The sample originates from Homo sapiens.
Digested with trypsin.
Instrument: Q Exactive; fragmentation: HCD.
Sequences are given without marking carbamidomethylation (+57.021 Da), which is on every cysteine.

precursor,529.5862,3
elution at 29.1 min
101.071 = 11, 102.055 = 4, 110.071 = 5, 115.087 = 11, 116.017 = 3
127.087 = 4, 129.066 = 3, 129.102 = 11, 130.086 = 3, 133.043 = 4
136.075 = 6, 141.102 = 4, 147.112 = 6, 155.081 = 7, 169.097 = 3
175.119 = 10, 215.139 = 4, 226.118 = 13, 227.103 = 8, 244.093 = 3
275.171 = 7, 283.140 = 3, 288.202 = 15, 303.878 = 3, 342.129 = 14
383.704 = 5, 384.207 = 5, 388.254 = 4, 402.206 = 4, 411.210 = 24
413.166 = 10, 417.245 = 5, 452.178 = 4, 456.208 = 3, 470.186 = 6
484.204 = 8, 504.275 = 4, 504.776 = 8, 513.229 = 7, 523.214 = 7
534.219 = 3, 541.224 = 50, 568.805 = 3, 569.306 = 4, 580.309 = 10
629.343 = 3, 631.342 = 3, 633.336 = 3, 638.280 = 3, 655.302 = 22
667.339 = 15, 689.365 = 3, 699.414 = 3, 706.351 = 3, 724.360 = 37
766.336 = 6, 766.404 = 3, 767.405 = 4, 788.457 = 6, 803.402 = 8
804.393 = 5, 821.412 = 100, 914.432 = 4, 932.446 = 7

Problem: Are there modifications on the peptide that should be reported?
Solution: No, none to report.

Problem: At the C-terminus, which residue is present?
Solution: That is arginine (R).

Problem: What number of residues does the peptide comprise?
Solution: 15 residues.

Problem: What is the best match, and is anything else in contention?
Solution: APEDAGPQPGSYEIR (prob. 99%)

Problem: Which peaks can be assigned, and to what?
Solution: 821.412 [y7]; 541.224 [b6]; 724.360 [y6]; 411.210 [y7++]; 288.202 [y2]; 667.339 [y5]; 342.129 [internal PED]; 226.118 [internal PQ]; 101.071 [Imm-Q]; 175.119 [y1]; 580.309 [y4]; 413.166 [b4]; 227.103 [internal PE]; 803.402 [y7-H2O]; 484.204 [b5]; 513.229 [a6]; 155.081 [internal GP]; 932.446 [y8-NH3]; 523.214 [b6-H2O]; 470.186 [internal PEDAG]; 766.336 [b8]; 136.075 [Imm-Y]; 417.245 [y3]; 804.393 [y7-NH3]; 102.055 [Imm-E]; 141.102 [a2]; 402.206 [y7-H2O++]; 127.087 [internal GP-CO]; 169.097 [b2]; 534.219 [internal PGSYE]; 706.351 [y6-H2O]; 456.208 [a5]; 244.093 [internal DAG]; 638.280 [b7]; 283.140 [internal GPQ]; 129.066 [internal AG]

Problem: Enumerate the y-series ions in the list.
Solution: y1, y2, y3, y4, y5, y6 and y7.

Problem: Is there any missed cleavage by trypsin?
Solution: Missed cleavages: none.

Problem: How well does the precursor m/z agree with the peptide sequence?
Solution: The mass error is -0.3 ppm, as the calculated m/z is 529.5864.

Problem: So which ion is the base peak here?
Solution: mz=821.412; ion=y7; description=the last 7 residues (PGSYEIR), charge 1+